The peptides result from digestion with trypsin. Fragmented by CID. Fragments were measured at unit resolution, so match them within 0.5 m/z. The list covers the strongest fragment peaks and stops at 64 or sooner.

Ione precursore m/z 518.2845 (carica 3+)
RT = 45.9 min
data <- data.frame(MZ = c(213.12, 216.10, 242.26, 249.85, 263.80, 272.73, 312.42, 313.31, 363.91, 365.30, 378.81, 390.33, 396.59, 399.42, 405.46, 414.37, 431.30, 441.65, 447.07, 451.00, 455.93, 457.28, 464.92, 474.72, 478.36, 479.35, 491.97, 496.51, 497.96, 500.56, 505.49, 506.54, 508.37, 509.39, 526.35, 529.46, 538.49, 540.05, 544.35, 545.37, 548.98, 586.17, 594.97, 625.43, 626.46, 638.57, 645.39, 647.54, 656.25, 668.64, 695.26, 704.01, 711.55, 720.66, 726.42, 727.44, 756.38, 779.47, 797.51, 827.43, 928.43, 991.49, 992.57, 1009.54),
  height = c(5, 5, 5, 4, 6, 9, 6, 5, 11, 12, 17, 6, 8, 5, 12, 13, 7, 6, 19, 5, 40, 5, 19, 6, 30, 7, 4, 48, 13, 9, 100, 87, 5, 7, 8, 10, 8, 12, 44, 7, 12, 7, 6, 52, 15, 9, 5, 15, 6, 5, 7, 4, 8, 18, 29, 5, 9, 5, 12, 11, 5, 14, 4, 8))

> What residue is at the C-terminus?
Lysine, K.

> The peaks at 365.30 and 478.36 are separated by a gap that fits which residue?
Gap: 113.06 | Match: leucine or isoleucine (L/I) | Residue mass: 113.08

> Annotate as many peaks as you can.
- 242.26: b2
- 272.73: b5++
- 363.91: y6++
- 365.30: y3
- 378.81: b7++
- 399.42: y7++
- 405.46: b8-H2O++
- 414.37: b8++
- 455.93: b9-H2O++
- 457.28: b4
- 464.92: b9++
- 478.36: y4
- 479.35: y4 13C
- 496.51: y9-H2O++
- 505.49: y9++
- 526.35: b5-H2O
- 529.46: b10-H2O++
- 538.49: b10++
- 540.05: y10-H2O++
- 544.35: b5
- 545.37: b5 13C
- 548.98: y10++
- 594.97: b11++
- 625.43: y5
- 626.46: y5 13C
- 647.54: y12-H2O++
- 704.01: b13++
- 720.66: y13++
- 726.42: y6
- 727.44: y6 13C
- 756.38: b7
- 779.47: y7-H2O
- 797.51: y7
- 827.43: b8
- 928.43: b9
- 1009.54: y9

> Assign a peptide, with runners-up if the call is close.
IKNTSPDATFIFAK
Confidence: 0.99